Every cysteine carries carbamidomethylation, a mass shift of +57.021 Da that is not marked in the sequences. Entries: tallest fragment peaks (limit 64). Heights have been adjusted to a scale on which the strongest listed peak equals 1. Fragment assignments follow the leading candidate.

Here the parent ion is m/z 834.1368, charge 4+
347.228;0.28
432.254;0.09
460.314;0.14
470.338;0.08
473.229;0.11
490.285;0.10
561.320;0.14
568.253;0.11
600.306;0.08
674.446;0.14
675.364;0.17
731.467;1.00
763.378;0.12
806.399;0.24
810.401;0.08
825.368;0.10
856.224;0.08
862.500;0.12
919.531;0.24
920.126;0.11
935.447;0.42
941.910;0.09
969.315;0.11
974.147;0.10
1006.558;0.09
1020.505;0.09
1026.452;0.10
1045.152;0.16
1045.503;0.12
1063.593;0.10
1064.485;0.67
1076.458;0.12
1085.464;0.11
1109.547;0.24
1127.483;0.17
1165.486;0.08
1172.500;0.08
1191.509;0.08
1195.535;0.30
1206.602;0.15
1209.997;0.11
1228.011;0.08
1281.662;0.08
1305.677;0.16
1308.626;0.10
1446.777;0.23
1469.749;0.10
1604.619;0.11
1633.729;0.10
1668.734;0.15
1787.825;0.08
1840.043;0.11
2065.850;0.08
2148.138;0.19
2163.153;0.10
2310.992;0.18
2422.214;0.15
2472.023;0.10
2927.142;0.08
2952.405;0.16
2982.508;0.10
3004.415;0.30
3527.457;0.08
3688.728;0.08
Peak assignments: none made
Peptide: no confident match

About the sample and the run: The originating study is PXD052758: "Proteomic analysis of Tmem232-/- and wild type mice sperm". Derived from Mus musculus. The sample: material: sperm from caudal epididymis; time: 8 weeks old; multiplexed genotypes: Tmem232 knockout and wild type. The proteins were cleaved with trypsin. Instrument | timsTOF Pro. Peaks come from MaxQuant's processed lists, in which most multiply charged fragments are given as 1+.